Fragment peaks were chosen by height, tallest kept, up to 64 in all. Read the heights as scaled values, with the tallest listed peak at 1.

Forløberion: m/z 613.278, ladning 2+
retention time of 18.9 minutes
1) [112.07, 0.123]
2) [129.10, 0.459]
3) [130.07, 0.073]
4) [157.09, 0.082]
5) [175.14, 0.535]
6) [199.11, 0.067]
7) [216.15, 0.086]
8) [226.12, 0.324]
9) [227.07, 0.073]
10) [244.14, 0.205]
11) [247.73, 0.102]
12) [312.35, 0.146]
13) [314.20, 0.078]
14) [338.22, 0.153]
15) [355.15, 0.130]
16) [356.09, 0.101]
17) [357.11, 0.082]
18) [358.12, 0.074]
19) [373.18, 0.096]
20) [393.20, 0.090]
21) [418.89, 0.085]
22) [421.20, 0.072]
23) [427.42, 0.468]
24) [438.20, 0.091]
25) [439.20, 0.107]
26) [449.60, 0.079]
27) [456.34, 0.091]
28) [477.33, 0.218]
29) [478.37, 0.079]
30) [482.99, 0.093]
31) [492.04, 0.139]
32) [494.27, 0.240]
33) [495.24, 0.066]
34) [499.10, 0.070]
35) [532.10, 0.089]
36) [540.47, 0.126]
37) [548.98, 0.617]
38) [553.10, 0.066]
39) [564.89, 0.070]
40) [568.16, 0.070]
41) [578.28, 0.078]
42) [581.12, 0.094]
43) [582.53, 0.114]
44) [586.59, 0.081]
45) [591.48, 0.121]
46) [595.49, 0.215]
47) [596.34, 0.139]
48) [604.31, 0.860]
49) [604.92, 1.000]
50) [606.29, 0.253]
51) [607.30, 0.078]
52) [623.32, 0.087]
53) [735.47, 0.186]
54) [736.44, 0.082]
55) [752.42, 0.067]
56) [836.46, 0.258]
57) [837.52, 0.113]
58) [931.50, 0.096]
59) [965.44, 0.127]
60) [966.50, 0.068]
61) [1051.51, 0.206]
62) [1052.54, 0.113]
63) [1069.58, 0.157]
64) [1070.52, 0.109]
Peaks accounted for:
- 175.14: y1
- 494.27: y3
- 623.32: y4
- 312.35: y4^2+
- 752.42: y5
- 427.42: y6^2+
- 492.04: y7^2+
- 548.98: y8^2+
- 244.14: b2
- 373.18: b3
- 1051.51: b8
- 157.09: y1-18
- 314.20: y2-17
- 477.33: y3-17
- 606.29: y4-17
- 735.47: y5-17
- 836.46: y6-17
- 965.44: y7-17
- 226.12: b2-18
- 355.15: b3-18
- 456.34: b4-18
- 216.15: a2
- 604.31: precursor-18^2+
- 478.37: y3-17 isotope
- 495.24: y3 isotope
- 607.30: y4-17 isotope
- 736.44: y5-17 isotope
- 837.52: y6-17 isotope
- 966.50: y7-17 isotope
- 1052.54: b8 isotope
Match: ENETEEYRR, near certain
Calculated monoisotopic mass: 1224.5371 Da | Backbone bonds with an ion: 7 of 8

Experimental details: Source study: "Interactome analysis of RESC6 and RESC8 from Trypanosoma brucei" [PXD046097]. organism=Trypanosoma brucei. Conditions of this sample: strain: procyclic form 29-13; material: mitochondrial extract; extract: streptavidin pulldown of biotinylated proteins; genotype: RESC8-TurboID, RESC14 RNAi. Cleavage enzyme: trypsin. MS2 spectra: HCD, acquired on Orbitrap Fusion Lumos. Fragment masses are of low resolution, good to about 0.5 m/z.